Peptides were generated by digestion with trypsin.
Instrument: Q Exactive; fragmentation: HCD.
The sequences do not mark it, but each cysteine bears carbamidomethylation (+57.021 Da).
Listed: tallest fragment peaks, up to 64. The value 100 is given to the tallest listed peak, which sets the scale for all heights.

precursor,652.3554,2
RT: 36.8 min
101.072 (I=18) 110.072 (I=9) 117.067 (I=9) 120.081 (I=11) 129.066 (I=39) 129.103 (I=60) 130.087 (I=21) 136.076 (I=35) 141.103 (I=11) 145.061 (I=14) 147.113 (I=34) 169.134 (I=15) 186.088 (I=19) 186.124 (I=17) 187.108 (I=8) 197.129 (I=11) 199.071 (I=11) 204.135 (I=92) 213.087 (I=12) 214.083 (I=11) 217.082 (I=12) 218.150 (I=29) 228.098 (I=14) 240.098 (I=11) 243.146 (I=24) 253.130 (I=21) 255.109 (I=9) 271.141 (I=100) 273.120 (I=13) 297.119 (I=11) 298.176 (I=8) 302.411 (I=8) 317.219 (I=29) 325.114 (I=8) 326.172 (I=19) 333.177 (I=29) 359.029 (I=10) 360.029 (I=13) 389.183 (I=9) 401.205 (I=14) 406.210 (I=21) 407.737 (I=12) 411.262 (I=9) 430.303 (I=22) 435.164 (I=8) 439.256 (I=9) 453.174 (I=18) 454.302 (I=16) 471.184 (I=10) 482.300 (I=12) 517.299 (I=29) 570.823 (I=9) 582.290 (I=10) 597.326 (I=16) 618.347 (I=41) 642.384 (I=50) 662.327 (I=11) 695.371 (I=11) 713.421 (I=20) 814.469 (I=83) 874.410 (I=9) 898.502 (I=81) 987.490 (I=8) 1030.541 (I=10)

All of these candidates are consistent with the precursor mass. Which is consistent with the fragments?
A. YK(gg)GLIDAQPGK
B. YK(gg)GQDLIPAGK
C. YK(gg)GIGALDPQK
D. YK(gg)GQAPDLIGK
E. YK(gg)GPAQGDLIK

The answer is D.

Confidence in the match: firm
Peak labels:
147.11	y1
204.14	y2
317.22	y3
430.30	y4
642.38	y6
713.42	y7
898.50	y9
570.82	y10(2+)
406.21	b2
662.33	b5
874.41	b7
987.49	b8
129.10	y1-18
130.09	y1-17
186.12	y2-18
187.11	y2-17
389.18	b2-17
326.17	internal PDL
439.26	internal PDLI
101.07	Q immonium
136.08	Y immonium